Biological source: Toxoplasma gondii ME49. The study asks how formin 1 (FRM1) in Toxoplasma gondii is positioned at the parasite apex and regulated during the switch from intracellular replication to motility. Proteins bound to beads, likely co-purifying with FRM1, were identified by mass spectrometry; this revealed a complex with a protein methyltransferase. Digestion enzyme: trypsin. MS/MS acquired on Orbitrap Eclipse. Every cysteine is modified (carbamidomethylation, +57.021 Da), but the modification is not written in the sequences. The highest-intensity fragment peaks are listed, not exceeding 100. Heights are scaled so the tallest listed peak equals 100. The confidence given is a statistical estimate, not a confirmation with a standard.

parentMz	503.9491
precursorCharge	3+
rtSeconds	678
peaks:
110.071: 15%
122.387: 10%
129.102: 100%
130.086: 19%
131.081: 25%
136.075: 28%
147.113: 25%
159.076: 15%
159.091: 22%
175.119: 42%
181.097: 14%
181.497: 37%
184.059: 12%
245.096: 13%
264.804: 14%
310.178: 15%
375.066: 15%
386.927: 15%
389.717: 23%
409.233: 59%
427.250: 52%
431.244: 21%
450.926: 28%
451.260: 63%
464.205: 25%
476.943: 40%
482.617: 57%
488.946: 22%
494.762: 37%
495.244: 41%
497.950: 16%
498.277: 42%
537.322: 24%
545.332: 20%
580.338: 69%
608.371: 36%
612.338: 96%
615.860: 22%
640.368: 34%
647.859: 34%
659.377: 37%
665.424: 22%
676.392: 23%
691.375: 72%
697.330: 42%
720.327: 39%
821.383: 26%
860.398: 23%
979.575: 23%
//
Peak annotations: 175.119 y1 +R | 409.233 y3 +PH | 537.322 y4 +K | 665.424 y5 +K | 979.575 y9 | 612.338 y11^2 +PM[+15.9949] | 647.859 y12^2 +A | 691.375 y13^2 +S | 580.338 y11-CH4SO^2 | 615.860 y12-CH4SO^2 | 659.377 y13-CH4SO^2 | 482.617 precursor-CH4SO^3 | 497.950 precursor-H2O^3 | 498.277 precursor-NH3^3 | 110.071 immonium H
Ranking:
1. KSAPM[+15.9949]SGGIKKPHR	99%
Mods: oxidation on M5; Chemical formula: C64H112N22O18S; Precursor error: +0.6 ppm; Share of listed intensity explained: 39%